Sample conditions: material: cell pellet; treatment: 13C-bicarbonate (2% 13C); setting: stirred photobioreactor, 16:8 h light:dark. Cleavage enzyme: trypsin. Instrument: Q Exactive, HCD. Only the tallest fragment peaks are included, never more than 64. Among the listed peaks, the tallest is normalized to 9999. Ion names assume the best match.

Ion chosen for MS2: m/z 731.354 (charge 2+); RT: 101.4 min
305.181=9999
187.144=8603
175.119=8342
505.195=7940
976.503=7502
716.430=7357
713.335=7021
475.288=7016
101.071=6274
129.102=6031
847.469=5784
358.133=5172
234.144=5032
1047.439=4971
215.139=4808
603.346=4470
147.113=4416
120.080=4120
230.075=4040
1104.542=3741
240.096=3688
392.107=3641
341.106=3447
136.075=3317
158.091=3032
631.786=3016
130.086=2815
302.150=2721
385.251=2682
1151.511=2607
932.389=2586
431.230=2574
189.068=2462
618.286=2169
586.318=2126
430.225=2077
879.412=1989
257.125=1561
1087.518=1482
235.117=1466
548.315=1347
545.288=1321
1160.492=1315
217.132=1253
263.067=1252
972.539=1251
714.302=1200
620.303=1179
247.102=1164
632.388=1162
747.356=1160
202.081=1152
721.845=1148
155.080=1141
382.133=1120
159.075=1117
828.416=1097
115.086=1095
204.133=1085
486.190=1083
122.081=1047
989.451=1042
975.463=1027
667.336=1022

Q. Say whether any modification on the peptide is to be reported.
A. Nope.

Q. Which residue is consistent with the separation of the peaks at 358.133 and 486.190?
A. The residue mass of glutamine (Q) is 128.059, which matches the gap of 128.057.

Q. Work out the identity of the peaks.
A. 305.181 y3; 976.503 y9; 716.430 y7; 475.288 y5; 101.071 imm Q; 129.102 y1-H2O; 847.469 y8; 358.133 b3; 234.144 y2; 603.346 y6; 147.113 y1; 230.075 b2; 341.106 b3-NH3; 130.086 y1-NH3; 586.318 y6-NH3; 202.081 a2; 486.190 b4

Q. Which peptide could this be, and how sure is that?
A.
#1 NDQQEMLQGIASK | secure, 99%

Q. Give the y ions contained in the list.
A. y1, y2, y3, y5, y6, y7, y8 and y9.

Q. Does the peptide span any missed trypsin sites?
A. There are none.